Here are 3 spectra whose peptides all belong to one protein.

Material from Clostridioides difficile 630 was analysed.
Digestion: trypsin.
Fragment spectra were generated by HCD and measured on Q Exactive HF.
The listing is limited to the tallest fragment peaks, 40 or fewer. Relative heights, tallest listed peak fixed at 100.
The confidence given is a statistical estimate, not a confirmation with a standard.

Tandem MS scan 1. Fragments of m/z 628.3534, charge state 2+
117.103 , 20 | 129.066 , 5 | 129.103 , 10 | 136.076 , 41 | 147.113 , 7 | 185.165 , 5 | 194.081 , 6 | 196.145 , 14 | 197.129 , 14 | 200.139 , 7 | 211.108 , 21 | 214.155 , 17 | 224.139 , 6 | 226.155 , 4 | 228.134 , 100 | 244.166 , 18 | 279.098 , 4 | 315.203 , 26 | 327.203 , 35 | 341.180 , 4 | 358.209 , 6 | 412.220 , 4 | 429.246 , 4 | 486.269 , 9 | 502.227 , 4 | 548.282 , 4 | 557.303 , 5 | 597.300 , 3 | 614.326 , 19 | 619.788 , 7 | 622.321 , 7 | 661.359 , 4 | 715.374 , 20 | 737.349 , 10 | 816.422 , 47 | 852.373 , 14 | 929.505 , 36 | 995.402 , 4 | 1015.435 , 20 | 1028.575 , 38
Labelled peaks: int(GA) = 129.066 | y1-H2O = 129.103 | y1 = 147.113 | a2 = 200.139 | b2-NH3 = 211.108 | b2 = 228.134 | y3 = 315.203 | b3 = 327.203 | y4-NH3 = 412.220 | y4 = 429.246 | y5 = 486.269 | y6 = 557.303 | y7-NH3 = 597.300 | y7 = 614.326 | y8 = 715.374 | y9 = 816.422 | y10 = 929.505 | y11 = 1028.575
Candidate sequences:
1. VQVITTGAGNPAK | near certain, 99%
Apparently also in the isolation window: QIYDDTYNPK/2 at m/z 628.79, with y2 = 244.166 | y3 = 358.209 | y5 = 622.321 | y6 = 737.349 | y7 = 852.373 | y8 = 1015.435

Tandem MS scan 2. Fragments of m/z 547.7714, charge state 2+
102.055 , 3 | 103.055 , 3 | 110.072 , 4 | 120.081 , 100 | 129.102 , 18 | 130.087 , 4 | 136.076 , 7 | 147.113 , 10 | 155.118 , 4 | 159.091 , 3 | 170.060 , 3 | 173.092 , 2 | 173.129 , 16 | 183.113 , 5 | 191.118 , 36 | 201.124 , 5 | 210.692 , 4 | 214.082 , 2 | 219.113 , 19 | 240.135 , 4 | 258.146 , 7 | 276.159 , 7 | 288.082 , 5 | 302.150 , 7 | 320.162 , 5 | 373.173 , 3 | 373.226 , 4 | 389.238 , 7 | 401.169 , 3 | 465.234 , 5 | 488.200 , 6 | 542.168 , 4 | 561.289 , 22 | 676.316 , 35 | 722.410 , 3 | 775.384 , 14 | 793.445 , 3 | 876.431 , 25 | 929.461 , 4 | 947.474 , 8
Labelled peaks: imm E = 102.055 | imm F = 120.081 | y1-H2O = 129.102 | y1-NH3 = 130.087 | y1 = 147.113 | int(AT) = 173.092 | int(TV-CO) = 173.129 | int(TV-H2O) = 183.113 | a2 = 191.118 | int(TV) = 201.124 | b2 = 219.113 | y2-H2O = 258.146 | y2 = 276.159 | int(DGD) = 288.082 | b3-H2O = 302.150 | b3 = 320.162 | int(TVDG) = 373.173 | y3 = 389.238 | int(DGDI) = 401.169 | y9-H2O++ = 465.234 | y5 = 561.289 | y6 = 676.316 | y7 = 775.384 | y8 = 876.431 | y9-H2O = 929.461 | y9 = 947.474
Candidate sequences:
1. FATVDGDIEK | near certain, 99%

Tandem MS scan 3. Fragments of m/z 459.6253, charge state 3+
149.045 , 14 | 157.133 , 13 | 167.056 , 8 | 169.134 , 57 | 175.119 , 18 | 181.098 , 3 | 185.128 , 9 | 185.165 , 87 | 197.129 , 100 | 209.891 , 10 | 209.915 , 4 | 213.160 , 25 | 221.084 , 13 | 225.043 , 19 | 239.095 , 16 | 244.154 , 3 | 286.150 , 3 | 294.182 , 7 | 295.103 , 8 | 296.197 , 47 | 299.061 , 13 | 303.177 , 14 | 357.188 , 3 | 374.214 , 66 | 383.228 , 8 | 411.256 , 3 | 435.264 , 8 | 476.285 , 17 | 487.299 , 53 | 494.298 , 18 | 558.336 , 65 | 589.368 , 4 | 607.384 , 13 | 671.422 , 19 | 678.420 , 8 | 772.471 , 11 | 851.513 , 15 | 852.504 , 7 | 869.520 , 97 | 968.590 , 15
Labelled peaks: int(IA-CO) = 157.133 | int(PV-CO) = 169.134 | y1 = 175.119 | int(IA) = 185.128 | a2 = 185.165 | int(PV) = 197.129 | b2 = 213.160 | y4++ = 244.154 | y2-NH3 = 286.150 | int(PVV) = 296.197 | y2 = 303.177 | y3-NH3 = 357.188 | y3 = 374.214 | int(PTIA) = 383.228 | y8++ = 435.264 | y9-NH3++ = 476.285 | y4 = 487.299 | int(PVVPT) = 494.298 | y5 = 558.336 | int(PVVPTI) = 607.384 | y6 = 671.422 | y7 = 772.471 | y8-H2O = 851.513 | y8 = 869.520 | y9 = 968.590
Candidate sequences:
1. VIPVVPTIALAQR | near certain, 99%

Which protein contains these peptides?
Probable nitronate monooxygenase (fabK, Q18B39).

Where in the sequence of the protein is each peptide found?
VQVITTGAGNPAK (88-100), VIPVVPTIALAQR (112-124), FATVDGDIEK (262-271).

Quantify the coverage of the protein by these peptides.
In residues: 36 of 309, or 12%.